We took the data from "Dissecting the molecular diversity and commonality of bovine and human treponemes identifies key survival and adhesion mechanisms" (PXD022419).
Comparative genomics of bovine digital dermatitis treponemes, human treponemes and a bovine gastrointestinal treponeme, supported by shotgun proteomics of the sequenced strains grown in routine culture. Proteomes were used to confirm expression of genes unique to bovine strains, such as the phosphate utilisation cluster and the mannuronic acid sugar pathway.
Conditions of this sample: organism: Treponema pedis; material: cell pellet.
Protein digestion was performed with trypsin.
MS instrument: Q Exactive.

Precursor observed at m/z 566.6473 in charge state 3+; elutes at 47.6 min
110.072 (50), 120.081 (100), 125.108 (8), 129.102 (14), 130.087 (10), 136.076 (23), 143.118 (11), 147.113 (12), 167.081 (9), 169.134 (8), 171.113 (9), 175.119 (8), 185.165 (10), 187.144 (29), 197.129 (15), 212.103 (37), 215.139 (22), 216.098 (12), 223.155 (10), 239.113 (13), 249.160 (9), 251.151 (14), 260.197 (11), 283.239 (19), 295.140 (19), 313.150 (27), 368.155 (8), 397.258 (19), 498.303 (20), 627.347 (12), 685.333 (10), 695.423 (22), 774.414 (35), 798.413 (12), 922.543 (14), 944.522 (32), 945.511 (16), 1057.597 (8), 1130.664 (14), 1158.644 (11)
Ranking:
- LTNPNTLGLFETHIK (secure, 99%)
Mods: none
Calculated mass: 1696.9148 Da
Bond coverage: 10 of 14
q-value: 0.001
Source protein: Probable glycine dehydrogenase (decarboxylating) subunit 2 (gcvP2, S6A4C1)
Position in protein: 207-221
Measured neutral mass: 1696.920 Da
Peptide ends: one end was not made by the enzyme
Residues the ladder does not order: L1-T2, N3-N5, G8-L9
Fragment matches:
110.072 50 H immonium
120.081 100 F immonium
125.108 8 ?
129.102 14 y1-18
130.087 10 y1-17
136.076 23 ?
143.118 11 internal LG-28
147.113 12 y1
167.081 9 ?
169.134 8 ?
171.113 9 internal LG
175.119 8 ?
185.165 10 ?
187.144 29 a2
197.129 15 b2-18
212.103 37 internal NP
215.139 22 b2
216.098 12 internal TN
223.155 10 internal HI-28
239.113 13 internal TH
249.160 9 ?
251.151 14 internal HI
260.197 11 y2
283.239 19 ?
295.140 19 internal TNP-18
313.150 27 internal TNP
368.155 8 internal ETH
397.258 19 y3
498.303 20 y4
627.347 12 y5
685.333 10 ?
695.423 22 ?
774.414 35 y6
798.413 12 ?
922.543 14 ?
944.522 32 y8
945.511 16 ?
1057.597 8 y9
1130.664 14 ?
1158.644 11 y10